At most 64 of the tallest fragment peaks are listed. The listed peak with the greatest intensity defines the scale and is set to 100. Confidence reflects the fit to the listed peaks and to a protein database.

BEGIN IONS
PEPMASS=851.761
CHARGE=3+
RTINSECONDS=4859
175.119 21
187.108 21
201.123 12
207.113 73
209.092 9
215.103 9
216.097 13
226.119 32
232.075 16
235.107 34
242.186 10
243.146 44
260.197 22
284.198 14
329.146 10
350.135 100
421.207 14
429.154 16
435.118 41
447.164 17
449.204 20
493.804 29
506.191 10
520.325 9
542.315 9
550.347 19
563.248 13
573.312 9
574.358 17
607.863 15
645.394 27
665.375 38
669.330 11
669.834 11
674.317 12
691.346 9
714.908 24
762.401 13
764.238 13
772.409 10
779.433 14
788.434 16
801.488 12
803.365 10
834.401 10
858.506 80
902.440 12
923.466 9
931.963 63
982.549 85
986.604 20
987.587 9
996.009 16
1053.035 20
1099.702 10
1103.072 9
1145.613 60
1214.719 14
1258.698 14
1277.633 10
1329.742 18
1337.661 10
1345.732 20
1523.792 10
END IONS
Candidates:
1. SFDVNKPGC[+47.9847]EVDDLKGGVAGGSILK - fairly confident
PTMs: trioxidation on C9
Elemental formula: C108H177N29O40S
Theoretical neutral mass: 2552.2428 Da
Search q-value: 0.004
Stretches of unproven order: S1-F2, P7-C9, G17-V18, G20-I23, L24-K25
Ions assigned:
ion	m/z
int DV-CO	187.108
int SI	201.123
a2	207.113
int DV	215.103
b2	235.107
y2-H2O	242.186
int NK	243.146
y2	260.197
int DVN	329.146
b3	350.135
a4	421.207
int PGC[+47.9847]E	435.118
b4	449.204
y11(2+)	493.804
y12(2+)	550.347
b5	563.248
y6	574.358
y13(2+)	607.863
y7	645.394
y14(2+)	665.375
b6-NH3	674.317
b6	691.346
y15(2+)	714.908
y16(2+)	779.433
y9	801.488
y10	858.506
y19(2+)	931.963
y11	986.604
y20(2+)	996.009
y21(2+)	1053.035
y13	1214.719
y14	1329.742

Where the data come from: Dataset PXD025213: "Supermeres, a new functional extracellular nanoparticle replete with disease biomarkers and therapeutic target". The sample was obtained from Homo sapiens. The protease here was trypsin. Acquired on Q Exactive Plus with HCD.